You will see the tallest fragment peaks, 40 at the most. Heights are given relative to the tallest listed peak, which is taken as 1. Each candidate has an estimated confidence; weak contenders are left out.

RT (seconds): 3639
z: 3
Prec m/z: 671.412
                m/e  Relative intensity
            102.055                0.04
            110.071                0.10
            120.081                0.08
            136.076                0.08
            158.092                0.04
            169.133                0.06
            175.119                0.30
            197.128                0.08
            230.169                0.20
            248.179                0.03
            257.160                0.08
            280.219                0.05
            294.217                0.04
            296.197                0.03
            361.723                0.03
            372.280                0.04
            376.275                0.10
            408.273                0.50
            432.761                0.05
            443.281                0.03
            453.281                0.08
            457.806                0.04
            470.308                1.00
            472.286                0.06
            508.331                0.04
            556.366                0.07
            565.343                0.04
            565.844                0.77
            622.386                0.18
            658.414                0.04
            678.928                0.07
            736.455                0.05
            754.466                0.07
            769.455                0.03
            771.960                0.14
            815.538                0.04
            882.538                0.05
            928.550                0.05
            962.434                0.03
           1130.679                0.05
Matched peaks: y1-NH3 (158.092), int(PV-CO) (169.133), y1 (175.119), int(PV) (197.128), whole tag (230.169), y2-NH3 (257.160), b1++ (294.217), int(PVV) (296.197), b3++ (408.273), y4-NH3 (453.281), b4++ (457.806), y4 (470.308), b5++ (508.331), b6++ (565.844), b7++ (622.386), b8++ (678.928), y7 (769.455), b10++ (771.960), b3 (815.538), y8 (882.538), b6 (1130.679)
Best hit: (+229.16)-K(+229.16)LDVTDLLADPVVR
Reliability: 99%
Chemical formula: C85[13C]8H160N20[15N]2O26 | Calculated mass: 2011.2083 Da | Share of listed intensity explained: 79% | Protein: Stearoyl-CoA desaturase 5 (SCD5, Q86SK9) | Protein positions: 173-186 | Order not shown by the fragments: L2-D3, A9-D10, P11-V13

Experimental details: The biological material was derived from Homo sapiens. Sample details: strain: A549; material: cells; time: 3 days after transfection; medium: DMEM with 10% fetal calf serum; mixed conditions: siControl and siKMT9alpha knock-down, 4 replicates each. enzyme=trypsin. Mass spectrometer Q Exactive, fragmentation HCD.